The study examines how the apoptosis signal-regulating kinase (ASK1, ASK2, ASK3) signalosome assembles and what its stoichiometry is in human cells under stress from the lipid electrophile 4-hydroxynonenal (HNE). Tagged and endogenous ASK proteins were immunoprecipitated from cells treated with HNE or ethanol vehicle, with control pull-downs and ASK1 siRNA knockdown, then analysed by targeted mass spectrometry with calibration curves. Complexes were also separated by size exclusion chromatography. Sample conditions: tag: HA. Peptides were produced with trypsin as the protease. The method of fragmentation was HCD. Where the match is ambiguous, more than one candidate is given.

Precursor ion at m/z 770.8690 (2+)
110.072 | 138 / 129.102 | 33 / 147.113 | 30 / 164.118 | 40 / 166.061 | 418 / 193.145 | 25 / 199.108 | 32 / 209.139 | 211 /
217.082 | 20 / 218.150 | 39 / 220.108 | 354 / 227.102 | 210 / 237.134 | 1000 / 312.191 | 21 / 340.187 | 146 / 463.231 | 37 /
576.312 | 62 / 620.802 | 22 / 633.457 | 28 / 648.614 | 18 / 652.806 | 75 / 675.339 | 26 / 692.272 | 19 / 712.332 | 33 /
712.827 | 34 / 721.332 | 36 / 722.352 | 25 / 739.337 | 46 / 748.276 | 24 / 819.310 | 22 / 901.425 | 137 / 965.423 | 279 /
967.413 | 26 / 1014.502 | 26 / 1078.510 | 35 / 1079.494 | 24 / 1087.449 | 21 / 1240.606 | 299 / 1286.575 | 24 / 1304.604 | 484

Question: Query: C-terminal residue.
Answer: K, lysine.

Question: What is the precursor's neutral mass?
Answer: The neutral mass is 1539.723 Da, from (m/z − 1.00728) × 2.

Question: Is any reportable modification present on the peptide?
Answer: Yep: oxidation on M9.

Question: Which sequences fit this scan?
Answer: VHPEIPESM(ox)SAEAK (prob. 0.99)

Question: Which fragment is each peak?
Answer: imm. H 110.072; y1-H2O 129.102; y1 147.113; int PE-CO 199.108; a2 209.139; int ES 217.082; y2 218.150; int PE 227.102; b2 237.134; int PEI 340.187; b4 463.231; b5 576.312; y12-CH4SO(2+) 620.802; y12(2+) 652.806; y13-H2O(2+) 712.332; y13-NH3(2+) 712.827; y13(2+) 721.332; y7 739.337; y9-CH4SO 901.425; y9 965.423; y10 1078.510; y12-CH4SO 1240.606; y12 1304.604